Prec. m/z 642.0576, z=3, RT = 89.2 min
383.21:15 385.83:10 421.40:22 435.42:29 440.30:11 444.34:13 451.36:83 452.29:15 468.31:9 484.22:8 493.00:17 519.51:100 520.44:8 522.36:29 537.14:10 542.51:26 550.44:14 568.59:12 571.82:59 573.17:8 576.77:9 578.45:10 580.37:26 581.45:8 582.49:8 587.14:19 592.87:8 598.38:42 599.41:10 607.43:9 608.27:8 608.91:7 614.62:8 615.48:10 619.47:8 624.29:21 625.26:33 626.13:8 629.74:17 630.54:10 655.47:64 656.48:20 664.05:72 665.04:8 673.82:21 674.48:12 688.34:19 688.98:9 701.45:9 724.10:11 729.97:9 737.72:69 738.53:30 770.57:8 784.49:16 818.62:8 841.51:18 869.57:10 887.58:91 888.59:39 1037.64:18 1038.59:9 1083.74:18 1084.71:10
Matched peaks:
- 451.36: y1+ +K[TMTpro]
- 598.38: y2+ +F
- 655.47: y3+ +G
- 841.51: y4+ +W
- 421.40: y4++
- 1037.64: y6+ +PV
- 519.51: y6++
- 701.45: b4+
- 887.58: b6+ +SV
- 444.34: b6++
- 493.00: b7++ +P
- 1083.74: b8+ +V
- 542.51: b8++
- 664.05: b10++ +WG
- 737.72: b11++ +F
- 580.37: y2-H2O+
- 770.57: b5-H2O+
- 869.57: b6-H2O+
- 435.42: b6-H2O++
- 452.29: y1+ isotope
- 599.41: y2+ isotope
- 656.48: y3+ isotope
- 888.59: b6+ isotope
- 1038.59: y6+ isotope
- 1084.71: b8+ isotope
Best candidate: [TMTpro]-SLPVSVPVWGFK[TMTpro]
Posterior probability: 0.99
Modified residues: a TMTpro tag on the N-terminus and a TMTpro tag on K12
Molecular formula: C81[13C]14H148N16[15N]4O21
Calculated monoisotopic mass: 1923.1479 Da
Mass error: +1.6 ppm
Bonds covered: 7 of 11
Source protein: Proline-rich AKT1 substrate 1 (AKT1S1, Q96B36)
Species: Homo sapiens
Measured neutral mass: 1923.151 Da
Stretches of unproven order: S1-V4, S5-V6

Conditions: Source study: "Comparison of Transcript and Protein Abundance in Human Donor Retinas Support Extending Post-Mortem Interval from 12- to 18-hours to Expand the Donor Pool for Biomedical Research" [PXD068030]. Taxonomy: Homo sapiens. Sample conditions: material: retina (macular punch inferior to fovea); mixed in multiplex: post-mortem interval 12 h and 18 h, 7 donors; fraction: high pH fraction 40% acetonitrile. Digestion protease: trypsin. These are CID spectra acquired on Orbitrap Eclipse. Low-resolution MS/MS; allow 0.5 m/z on fragment masses.